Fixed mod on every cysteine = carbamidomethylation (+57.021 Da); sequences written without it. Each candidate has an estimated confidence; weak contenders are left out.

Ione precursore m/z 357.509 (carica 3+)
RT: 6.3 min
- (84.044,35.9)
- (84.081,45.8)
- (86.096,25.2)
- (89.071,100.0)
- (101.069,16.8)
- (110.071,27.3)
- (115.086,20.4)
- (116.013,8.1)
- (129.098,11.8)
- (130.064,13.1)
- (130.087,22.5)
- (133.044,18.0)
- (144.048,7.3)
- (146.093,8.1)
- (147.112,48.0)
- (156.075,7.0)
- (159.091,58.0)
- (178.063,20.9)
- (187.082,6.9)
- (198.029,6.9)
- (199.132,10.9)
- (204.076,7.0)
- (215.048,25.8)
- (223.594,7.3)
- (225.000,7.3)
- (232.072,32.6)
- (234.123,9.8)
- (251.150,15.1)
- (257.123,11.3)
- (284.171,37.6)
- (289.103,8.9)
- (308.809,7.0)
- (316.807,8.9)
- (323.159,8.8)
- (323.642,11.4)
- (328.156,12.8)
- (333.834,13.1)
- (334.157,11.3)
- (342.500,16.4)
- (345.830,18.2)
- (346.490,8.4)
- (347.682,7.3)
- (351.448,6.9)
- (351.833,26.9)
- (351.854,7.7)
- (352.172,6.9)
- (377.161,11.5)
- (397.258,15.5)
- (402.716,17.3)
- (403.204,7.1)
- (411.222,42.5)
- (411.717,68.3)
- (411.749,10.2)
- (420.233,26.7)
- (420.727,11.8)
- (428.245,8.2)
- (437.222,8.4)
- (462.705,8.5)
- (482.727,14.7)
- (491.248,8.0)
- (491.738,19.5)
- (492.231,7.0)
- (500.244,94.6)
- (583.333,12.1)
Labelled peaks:
- Q-NH3 immonium, 84.044
- K-NH3 immonium, 84.081
- L/I immonium, 86.096
- Q immonium, 101.069
- H immonium, 110.071
- y1-NH3, 130.087
- C(cam) immonium, 133.044
- y1, 147.112
- W immonium, 159.091
- y3^2, 199.132
- a2, 204.076
- b2, 232.072
- int LH, 251.150
- int QQ, 257.123
- y2, 284.171
- y7^3, 333.834
- y5-NH3^2, 347.682
- parent-NH3^3, 351.833
- y3, 397.258
- y6-NH3^2, 411.717
- y6^2, 420.233
- b7^2, 462.705
- y7-NH3^2, 491.738
- y7^2, 500.244
- y4, 583.333
Shortlist:
* ACQQWLHK 0.98
PTMs: only the fixed ones; Intensity explained: 57%; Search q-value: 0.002; Order not fixed by the main ion series: none

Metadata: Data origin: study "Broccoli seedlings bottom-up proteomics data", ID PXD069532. Organism(s): Brassica oleracea var. italica. Sample conditions: material: seedlings. The sample was digested using trypsin. Spectra were recorded on 6550 iFunnel Q-TOF LC/MS using HCD fragmentation.